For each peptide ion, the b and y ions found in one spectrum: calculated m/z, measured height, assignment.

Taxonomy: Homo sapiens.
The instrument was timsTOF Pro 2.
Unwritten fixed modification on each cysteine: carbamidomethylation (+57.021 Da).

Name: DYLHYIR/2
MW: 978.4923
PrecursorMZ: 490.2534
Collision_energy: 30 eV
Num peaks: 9
279.098 13 b_2
288.203 9 y_2
392.182 5 b_3
451.266 90 y_3
529.241 10 b_4
588.325 100 y_4
692.304 4 b_5
701.409 63 y_5
864.473 11 y_6

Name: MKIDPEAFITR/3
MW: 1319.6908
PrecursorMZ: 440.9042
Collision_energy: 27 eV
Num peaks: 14
260.143 30 b_2
276.167 38 y_2
373.227 16 b_3
389.251 34 y_3
417.229 100 y_7(2+)
488.254 48 b_4
536.319 49 y_4
585.307 27 b_5
595.332 62 y_10(2+)
607.356 69 y_5
714.349 56 b_6
736.399 43 y_6
785.386 28 b_7
833.452 47 y_7

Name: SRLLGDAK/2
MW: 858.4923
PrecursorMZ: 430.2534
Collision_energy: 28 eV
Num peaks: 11
218.150 16 y_2
244.140 25 b_2
333.177 16 y_3
357.224 15 b_3
390.198 11 y_4
470.309 11 b_4
503.282 6 y_5
527.330 21 b_5
616.366 9 y_6
642.357 100 b_6
713.394 10 b_7

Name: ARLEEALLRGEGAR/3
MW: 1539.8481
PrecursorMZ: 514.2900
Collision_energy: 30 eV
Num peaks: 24
235.640 21 b_4(2+)
303.178 16 y_3
323.175 16 y_6(2+)
379.717 18 y_7(2+)
432.220 29 y_4
436.259 15 y_8(2+)
470.272 30 b_4
471.778 46 y_9(2+)
489.242 85 y_5
526.814 23 b_9(2+)
536.299 70 y_10(2+)
555.325 16 b_10(2+)
599.315 51 b_5
600.820 41 y_11(2+)
619.846 12 b_11(2+)
645.343 10 y_6
648.357 27 b_12(2+)
657.362 100 y_12(2+)
670.352 52 b_6
683.875 38 b_13(2+)
758.427 15 y_7
783.436 50 b_7
871.511 3 y_8
896.520 10 b_8

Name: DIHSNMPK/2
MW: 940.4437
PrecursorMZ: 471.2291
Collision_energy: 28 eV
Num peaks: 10
244.166 37 y_2
366.177 93 b_3
375.206 53 y_3
453.209 100 b_4
489.249 71 y_4
567.252 77 b_5
576.281 85 y_5
698.293 87 b_6
713.340 92 y_6
795.345 37 b_7

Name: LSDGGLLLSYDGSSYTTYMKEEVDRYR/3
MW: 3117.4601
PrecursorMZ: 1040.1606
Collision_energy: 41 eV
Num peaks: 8
543.277 44 b_6
656.361 91 b_7
837.421 52 y_6
966.464 22 y_7
992.957 100 y_16(2+)
1050.471 65 y_17(2+)
1175.518 74 y_19(2+)
1288.602 74 y_21(2+)

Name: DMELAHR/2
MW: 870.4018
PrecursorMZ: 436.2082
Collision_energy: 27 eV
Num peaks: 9
247.075 16 b_2
312.178 22 y_2
376.117 14 b_3
383.215 26 y_3
489.201 9 b_4
496.299 100 y_4
560.238 19 b_5
625.342 76 y_5
756.382 8 y_6

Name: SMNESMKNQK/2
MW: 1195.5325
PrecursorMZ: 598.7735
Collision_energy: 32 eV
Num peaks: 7
389.214 50 y_3
462.165 31 b_4
517.309 43 y_4
648.350 22 y_5
735.382 36 y_6
864.424 20 y_7
978.467 100 y_8

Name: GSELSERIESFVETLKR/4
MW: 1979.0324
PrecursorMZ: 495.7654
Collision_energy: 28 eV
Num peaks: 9
274.103 75 b_3
303.214 46 y_2
416.298 65 y_3
517.346 54 y_4
646.388 100 y_5
745.457 86 y_6
797.433 91 y_13(2+)
839.420 44 b_15(2+)
892.525 40 y_7

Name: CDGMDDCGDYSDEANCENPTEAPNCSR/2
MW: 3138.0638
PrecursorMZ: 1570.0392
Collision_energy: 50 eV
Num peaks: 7
579.154 49 b_5
633.277 88 y_5
704.314 100 y_6
833.357 66 y_7
911.233 60 b_8
1031.458 29 y_9
1434.574 44 y_12

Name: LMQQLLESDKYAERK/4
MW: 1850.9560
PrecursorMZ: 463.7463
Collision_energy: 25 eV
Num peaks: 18
303.214 23 y_2
373.190 21 b_3
397.730 22 y_6(2+)
455.243 20 y_7(2+)
498.759 21 y_8(2+)
501.249 35 b_4
503.294 26 y_4
563.280 33 y_9(2+)
619.822 56 y_10(2+)
666.357 100 y_5
676.364 18 y_11(2+)
727.417 12 b_6
740.394 19 y_12(2+)
794.452 23 y_6
909.479 25 y_7
996.511 9 y_8
1125.553 20 y_9
1238.638 17 y_10

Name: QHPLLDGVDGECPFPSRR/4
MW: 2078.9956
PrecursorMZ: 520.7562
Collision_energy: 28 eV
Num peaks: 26
266.125 2 b_2
331.690 11 y_5(2+)
352.690 3 b_6(2+)
363.178 12 b_3
380.217 14 y_6(2+)
460.232 40 y_7(2+)
476.262 12 b_4
515.305 12 y_4
524.753 11 y_8(2+)
553.264 71 y_9(2+)
589.346 12 b_5
610.777 100 y_10(2+)
660.312 23 y_11(2+)
662.373 7 y_5
688.822 13 y_12(2+)
704.373 15 b_6
746.336 14 y_13(2+)
759.426 10 y_6
761.394 11 b_7
859.420 18 y_15(2+)
860.462 5 b_8
919.457 5 y_7
976.476 2 y_17(2+)
1048.499 9 y_8
1105.521 5 y_9
1220.548 2 y_10